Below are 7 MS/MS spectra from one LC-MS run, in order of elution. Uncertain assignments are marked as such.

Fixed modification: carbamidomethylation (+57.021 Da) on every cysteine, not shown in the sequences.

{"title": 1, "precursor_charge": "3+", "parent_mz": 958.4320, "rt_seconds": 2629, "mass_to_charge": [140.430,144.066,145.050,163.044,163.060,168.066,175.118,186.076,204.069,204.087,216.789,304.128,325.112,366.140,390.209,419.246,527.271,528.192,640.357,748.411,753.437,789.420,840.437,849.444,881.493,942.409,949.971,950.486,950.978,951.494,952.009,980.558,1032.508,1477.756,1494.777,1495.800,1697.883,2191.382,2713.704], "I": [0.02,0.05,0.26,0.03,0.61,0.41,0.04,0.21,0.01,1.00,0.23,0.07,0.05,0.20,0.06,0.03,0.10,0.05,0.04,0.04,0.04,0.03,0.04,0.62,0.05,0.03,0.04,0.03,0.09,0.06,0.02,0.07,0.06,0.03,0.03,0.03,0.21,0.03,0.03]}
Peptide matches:
1. GN[Glycan:HexNAc2Hex6]ETIVQLIHNTR - 0.90
Precursor error: +1.2 ppm | Explained intensity: 65% | Order not fixed by the main ion series: G1-I5, N11-T12
Ions assigned: 144.066: HexNAc fragment, 168.066: HexNAc-2H2O, 175.118: y1, 186.076: HexNAc-H2O, 204.087: HexNAc, 366.140: HexHexNAc, 390.209: y3, 527.271: y4, 528.192: Hex2HexNAc, 640.357: y5, 753.437: y6, 849.444: Y1^2, 881.493: y7, 950.978: Y2^2, 980.558: y8, 1494.777: Y0, 1697.883: Y1

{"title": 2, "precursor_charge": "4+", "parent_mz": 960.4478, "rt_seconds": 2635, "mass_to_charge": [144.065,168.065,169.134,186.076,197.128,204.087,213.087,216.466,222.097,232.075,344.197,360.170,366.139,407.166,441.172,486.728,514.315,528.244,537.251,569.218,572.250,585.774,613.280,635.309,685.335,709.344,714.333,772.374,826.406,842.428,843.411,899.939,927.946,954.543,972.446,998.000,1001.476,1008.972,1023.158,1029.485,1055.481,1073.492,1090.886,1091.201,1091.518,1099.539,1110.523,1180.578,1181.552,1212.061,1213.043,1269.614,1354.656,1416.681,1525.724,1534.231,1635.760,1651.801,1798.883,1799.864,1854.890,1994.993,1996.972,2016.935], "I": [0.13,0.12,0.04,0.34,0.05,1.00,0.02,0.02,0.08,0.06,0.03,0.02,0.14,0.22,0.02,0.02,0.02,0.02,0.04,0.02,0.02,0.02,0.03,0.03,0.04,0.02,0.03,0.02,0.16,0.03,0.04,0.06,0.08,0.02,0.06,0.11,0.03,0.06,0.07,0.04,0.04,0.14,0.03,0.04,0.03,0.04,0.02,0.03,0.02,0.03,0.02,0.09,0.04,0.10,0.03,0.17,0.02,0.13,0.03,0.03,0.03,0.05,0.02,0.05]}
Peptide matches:
1. ACKPDLSAETPVFPGNGDEQPLTENPRK + O-linked sugar of composition HexNAc3Hex1 (+771.291 Da) (site open) - 0.90
Ions assigned: 144.065: HexNAc fragment, 168.065: HexNAc-2H2O, 169.134: internal PV-CO, 186.076: HexNAc-H2O, 197.128: internal PV, 204.087: HexNAc, 213.087: internal PD, 232.075: b2, 344.197: internal PVF, 360.170: b3, 366.139: HexHexNAc, 441.172: internal PGNGD, 486.728: b9^2, 514.315: y4, 528.244: b10-H2O^2, 537.251: b10^2, 572.250: b5, 585.774: b11^2, 613.280: internal PDLSAE, 635.309: b12^2, 685.335: b6, 772.374: b7, 826.406: y15^2, 843.411: b8, 899.939: y16^2, 954.543: y8, 972.446: b9, 998.000: y18^2, 1023.158: Y0^3, 1055.481: b10-H2O, 1073.492: b10, 1269.614: b12, 1354.656: y25^2, 1416.681: b13, 1534.231: Y0^2, 1651.801: y15, 1798.883: y16, 1994.993: y18

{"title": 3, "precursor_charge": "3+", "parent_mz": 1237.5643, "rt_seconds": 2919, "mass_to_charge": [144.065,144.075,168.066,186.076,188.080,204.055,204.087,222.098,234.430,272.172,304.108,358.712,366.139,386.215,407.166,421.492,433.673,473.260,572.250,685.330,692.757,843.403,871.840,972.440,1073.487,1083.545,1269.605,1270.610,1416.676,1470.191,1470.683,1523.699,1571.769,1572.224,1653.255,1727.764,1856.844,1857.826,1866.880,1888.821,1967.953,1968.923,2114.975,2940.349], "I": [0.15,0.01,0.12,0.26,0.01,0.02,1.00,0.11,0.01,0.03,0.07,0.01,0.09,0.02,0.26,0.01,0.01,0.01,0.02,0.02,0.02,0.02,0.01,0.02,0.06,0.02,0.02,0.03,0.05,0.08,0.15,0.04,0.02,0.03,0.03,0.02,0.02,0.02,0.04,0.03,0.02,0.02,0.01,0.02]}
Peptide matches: none found

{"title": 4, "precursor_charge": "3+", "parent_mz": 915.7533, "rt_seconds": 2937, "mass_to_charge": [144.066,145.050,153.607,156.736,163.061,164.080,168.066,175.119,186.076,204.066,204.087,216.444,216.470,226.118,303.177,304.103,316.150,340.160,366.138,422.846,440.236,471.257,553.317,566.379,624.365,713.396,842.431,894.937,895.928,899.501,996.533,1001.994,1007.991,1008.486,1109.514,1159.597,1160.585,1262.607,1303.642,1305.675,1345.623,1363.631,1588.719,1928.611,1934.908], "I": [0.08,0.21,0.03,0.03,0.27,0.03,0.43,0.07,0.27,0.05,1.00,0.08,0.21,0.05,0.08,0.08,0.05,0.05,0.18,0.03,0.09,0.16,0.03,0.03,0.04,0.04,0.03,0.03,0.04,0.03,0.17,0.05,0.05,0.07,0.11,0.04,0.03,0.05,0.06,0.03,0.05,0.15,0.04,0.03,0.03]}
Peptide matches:
1. SDLNPAN[Glycan:HexNAc2Hex2]GSYPFQALHQR - 0.90
Precursor error: +2.9 ppm | Explained intensity: 59% | Order not fixed by the main ion series: S1-L3, N4-N7, G8-S9, P11-A14
Ions assigned: 144.066: HexNAc fragment, 168.066: HexNAc-2H2O, 175.119: y1, 186.076: HexNAc-H2O, 204.087: HexNAc, 303.177: y2, 316.150: b3, 340.160: internal PANG, 366.138: HexHexNAc, 440.236: y3, 553.317: y4, 996.533: y8, 1007.991: Y0^2, 1008.486: Y0^2 M+1, 1109.514: Y1^2, 1159.597: y9, 1303.642: y11

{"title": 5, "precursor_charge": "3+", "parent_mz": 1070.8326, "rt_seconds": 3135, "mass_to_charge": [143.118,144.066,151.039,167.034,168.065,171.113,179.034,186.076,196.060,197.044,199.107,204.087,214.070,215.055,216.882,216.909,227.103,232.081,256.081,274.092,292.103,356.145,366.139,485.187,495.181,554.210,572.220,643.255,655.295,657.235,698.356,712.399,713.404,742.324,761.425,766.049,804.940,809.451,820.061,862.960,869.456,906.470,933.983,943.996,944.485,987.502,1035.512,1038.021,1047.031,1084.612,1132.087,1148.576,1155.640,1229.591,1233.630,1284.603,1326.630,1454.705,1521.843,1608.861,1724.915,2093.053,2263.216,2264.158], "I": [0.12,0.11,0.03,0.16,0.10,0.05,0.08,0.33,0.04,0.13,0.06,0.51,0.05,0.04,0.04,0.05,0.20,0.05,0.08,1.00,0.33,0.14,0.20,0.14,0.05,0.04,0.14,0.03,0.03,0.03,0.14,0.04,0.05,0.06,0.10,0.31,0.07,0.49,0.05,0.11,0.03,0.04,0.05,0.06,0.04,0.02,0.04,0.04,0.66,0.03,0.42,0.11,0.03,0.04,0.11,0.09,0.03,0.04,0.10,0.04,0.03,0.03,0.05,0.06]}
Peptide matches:
1. AVPEEESPPTAAFKPPPSLGNK with O-linked sugar of composition HexNAc1Hex1NeuAc2 (+947.323 Da); the site is not settled - 0.90
Ions assigned: 143.118: a2, 144.066: HexNAc fragment, 168.065: HexNAc-2H2O, 171.113: b2, 186.076: HexNAc-H2O, 199.107: internal PT, 204.087: HexNAc, 227.103: internal PE, 274.092: NeuAc-H2O, 292.103: NeuAc, 356.145: internal PEE, 366.139: HexHexNAc, 485.187: internal PEEE, 572.220: internal PEEES, 655.295: b6, 657.235: HexHexNAcNeuAc, 698.356: y20^3, 712.399: y7, 742.324: b7, 761.425: y15^2, 804.940: y16^2, 809.451: y8, 869.456: y17^2, 933.983: y18^2, 1038.021: y20-H2O^2, 1047.031: y20^2, 1084.612: y10, 1132.087: Y0^2, 1155.640: y11, 1233.630: Y1^2, 1326.630: b13, 1454.705: b14, 1521.843: y15, 1608.861: y16, 2093.053: y20

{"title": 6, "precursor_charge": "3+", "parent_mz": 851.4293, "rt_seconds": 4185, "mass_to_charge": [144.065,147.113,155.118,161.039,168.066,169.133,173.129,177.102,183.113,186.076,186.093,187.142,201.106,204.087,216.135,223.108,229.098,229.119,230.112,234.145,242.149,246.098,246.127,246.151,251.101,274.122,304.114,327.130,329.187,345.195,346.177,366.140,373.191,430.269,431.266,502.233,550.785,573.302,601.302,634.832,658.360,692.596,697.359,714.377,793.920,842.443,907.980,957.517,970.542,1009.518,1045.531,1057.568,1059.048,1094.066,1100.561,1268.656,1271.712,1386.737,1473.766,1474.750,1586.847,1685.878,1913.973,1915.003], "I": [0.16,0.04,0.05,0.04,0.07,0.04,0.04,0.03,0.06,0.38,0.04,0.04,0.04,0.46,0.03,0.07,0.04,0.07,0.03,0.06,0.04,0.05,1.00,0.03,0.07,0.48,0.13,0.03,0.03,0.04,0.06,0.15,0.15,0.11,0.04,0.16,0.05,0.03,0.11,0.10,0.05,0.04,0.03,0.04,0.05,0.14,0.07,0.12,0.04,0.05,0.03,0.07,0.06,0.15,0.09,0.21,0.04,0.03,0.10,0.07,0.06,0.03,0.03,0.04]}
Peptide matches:
1. CIVEVISDTLSKPSPMPVSK plus O-linked sugar of composition HexNAc1Hex1 (+365.132 Da), site not determined - 0.90
Ions assigned: 144.065: HexNAc fragment, 147.113: y1, 168.066: HexNAc-2H2O, 186.076: HexNAc-H2O, 204.087: HexNAc, 216.135: y2-H2O, 229.119: internal VE, 234.145: y2, 246.127: a2, 274.122: b2, 304.114: internal SDT, 345.195: a3, 366.140: HexHexNAc, 373.191: b3, 430.269: y4, 502.233: b4, 601.302: b5, 658.360: y6, 714.377: b6, 793.920: y15^2, 842.443: y8, 907.980: y17^2, 957.517: y18^2, 970.542: y9, 1057.568: y10, 1094.066: Y0^2, 1271.712: y12, 1386.737: y13, 1473.766: y14, 1586.847: y15

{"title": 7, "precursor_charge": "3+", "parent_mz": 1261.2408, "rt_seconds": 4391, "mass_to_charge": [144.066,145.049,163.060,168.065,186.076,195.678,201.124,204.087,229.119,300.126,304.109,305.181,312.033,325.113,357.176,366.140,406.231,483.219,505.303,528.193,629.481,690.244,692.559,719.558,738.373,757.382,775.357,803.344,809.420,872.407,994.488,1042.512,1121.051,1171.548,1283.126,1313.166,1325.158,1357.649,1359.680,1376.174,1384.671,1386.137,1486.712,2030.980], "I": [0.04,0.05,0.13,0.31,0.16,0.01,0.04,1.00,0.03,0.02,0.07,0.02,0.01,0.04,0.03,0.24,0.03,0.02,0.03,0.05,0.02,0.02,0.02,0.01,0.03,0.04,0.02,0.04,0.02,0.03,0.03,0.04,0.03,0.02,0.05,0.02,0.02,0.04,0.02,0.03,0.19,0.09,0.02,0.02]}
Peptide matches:
1. DLQGNPIAN[Glycan:HexNAc2Hex5]ATLSVEGIDHDVTSAK - 0.90
Precursor error: +1.6 ppm | Explained intensity: 78% | Order not fixed by the main ion series: D1-L2, G4-I7, N9-A10, T11-L12, S13-V14, G16-I17, H19-D20, S23-K25
Ions assigned: 144.066: HexNAc fragment, 168.065: HexNAc-2H2O, 186.076: HexNAc-H2O, 201.124: a2, 204.087: HexNAc, 229.119: b2, 300.126: internal QGN, 305.181: y3, 357.176: b3, 366.140: HexHexNAc, 406.231: y4, 505.303: y5, 528.193: Hex2HexNAc, 738.373: b7, 757.382: y7, 809.420: b8, 872.407: y8, 994.488: b10, 1042.512: y10, 1171.548: y11, 1283.126: Y0^2, 1357.649: y13, 1384.671: Y1^2

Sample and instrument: Sampled organism(s): Bos taurus. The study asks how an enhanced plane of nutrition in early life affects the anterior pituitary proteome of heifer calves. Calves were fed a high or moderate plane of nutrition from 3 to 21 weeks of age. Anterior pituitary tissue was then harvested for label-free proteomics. Sample conditions: material: anterior pituitary; time: 21 weeks of age. The peptides result from digestion with trypsin. Acquired on Q Exactive HF with HCD.